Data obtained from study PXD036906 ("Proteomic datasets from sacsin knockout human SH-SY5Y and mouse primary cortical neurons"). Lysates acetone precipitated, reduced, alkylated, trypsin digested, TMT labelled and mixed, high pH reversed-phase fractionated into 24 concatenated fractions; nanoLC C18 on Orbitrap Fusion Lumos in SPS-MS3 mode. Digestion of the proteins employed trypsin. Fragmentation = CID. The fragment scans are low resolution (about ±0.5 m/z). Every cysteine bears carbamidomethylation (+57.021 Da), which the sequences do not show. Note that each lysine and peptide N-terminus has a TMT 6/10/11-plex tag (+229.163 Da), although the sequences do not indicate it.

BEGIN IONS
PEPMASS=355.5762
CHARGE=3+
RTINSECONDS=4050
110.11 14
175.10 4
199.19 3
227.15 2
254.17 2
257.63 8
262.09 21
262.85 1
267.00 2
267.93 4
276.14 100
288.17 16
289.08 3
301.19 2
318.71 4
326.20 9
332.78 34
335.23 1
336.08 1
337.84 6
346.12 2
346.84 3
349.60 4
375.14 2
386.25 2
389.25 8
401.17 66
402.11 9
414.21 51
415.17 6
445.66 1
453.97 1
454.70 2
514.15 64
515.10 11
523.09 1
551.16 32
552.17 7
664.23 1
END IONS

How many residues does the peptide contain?
7 amino acid residues.

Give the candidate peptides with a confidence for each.
AIHLLLR [0.99]

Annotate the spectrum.
276.14  b3 2+
401.17  y3
514.15  y4
414.21  b2
332.78  b4 2+
551.16  b3
288.17  y2
110.11  H immonium
515.10  y4 isotope
402.11  y3 isotope
326.20  y5 2+
389.25  b5 2+
257.63  y4 2+
552.17  b3 isotope
415.17  b2 isotope
349.60  prec-H2O 3+
175.10  y1
301.19  b1

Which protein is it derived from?
Zinc finger ZZ-type and EF-hand domain-containing protein 1 (Zzef1, Q5SSH7), residues 2809 to 2815.

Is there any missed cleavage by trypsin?
Missed sites: 0.

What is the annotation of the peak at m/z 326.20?
It is y5 2+ at m/z 326.20: the last 5 residues (HLLLR), charge 2+.

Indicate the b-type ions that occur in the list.
b1, b2, b3, b4 and b5.